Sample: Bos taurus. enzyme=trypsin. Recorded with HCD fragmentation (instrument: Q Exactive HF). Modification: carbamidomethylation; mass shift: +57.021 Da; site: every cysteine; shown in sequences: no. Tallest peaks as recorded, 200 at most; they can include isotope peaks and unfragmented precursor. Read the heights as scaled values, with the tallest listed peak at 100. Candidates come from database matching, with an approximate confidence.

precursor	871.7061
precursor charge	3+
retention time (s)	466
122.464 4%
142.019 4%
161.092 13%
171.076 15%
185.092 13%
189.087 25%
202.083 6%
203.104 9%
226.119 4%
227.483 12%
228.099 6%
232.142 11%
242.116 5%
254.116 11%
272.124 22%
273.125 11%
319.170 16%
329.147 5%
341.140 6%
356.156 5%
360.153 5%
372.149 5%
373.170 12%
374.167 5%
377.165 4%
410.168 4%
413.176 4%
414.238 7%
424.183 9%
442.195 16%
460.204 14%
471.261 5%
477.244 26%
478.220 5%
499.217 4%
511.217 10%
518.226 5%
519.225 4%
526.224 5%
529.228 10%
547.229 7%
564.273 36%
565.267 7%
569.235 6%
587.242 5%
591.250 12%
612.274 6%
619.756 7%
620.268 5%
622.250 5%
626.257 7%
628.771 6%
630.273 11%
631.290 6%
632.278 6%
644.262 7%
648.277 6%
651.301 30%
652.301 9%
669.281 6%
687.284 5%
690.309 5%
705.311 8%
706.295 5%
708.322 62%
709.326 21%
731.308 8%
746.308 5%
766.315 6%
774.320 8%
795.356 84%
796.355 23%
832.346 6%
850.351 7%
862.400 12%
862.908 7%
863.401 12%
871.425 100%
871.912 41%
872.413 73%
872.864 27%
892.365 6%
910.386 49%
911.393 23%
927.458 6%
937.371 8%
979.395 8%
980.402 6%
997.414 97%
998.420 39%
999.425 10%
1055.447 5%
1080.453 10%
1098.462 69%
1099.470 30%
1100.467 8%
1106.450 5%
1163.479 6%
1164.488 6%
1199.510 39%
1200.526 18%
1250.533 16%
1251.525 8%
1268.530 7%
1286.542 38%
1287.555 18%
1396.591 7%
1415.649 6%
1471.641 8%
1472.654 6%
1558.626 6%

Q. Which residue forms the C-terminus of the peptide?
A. It is arginine (R).

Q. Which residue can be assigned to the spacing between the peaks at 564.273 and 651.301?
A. The peaks are 87.028 apart, matching serine (S) with residue mass 87.032.

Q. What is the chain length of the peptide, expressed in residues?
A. 30 residues in total.

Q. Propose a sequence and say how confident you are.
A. TSTTSSTGSSGTSGGASTTSDSGSSGTSGR (99%)

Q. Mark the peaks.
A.
a2	161.092
b2-H2O	171.076
TT-H2O internal	185.092
b2	189.087
SGG internal	202.083
TT internal	203.104
y2	232.142
b3-H2O	272.124
y3	319.170
b4-H2O	373.170
STTS internal	377.165
b5-H2O	460.204
y5	477.244
b5	478.220
y11 2+	499.217
b6-H2O	547.229
y6	564.273
y13-H2O 2+	591.250
b7-H2O	648.277
y7	651.301
y7 iso1	652.301
y8-H2O	690.309
b8-H2O	705.311
y8	708.322
y8 iso1	709.326
y9	795.356
y9 iso1	796.355
y20-NH3 2+	850.351
y10-H2O	892.365
y10	910.386
y10 iso1	911.393
y22-NH3 2+	937.371
y11-H2O	979.395
y11-H2O iso1	980.402
y11	997.414
y11 iso1	998.420
y11 iso2	999.425
b12	1055.447
y12-H2O	1080.453
y12	1098.462
y12 iso1	1099.470
y12 iso2	1100.467
b14	1199.510
y14-H2O	1268.530
y14	1286.542
y14 iso1	1287.555
b17-H2O	1396.591
y17	1471.641
y17 iso1	1472.654
y18	1558.626

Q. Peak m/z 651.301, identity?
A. At m/z 651.301 the ion is y7, which denotes the last 7 residues (SSGTSGR), charge 1+.

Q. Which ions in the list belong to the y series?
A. y2, y3, y5, y6, y7, y8, y9, y10, y11, y12, y14, y17 and y18.

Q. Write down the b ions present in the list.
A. b2, b5, b12 and b14.

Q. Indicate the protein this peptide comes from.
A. Mucin-21 (A0AAA9S8N5), residues 141 to 170.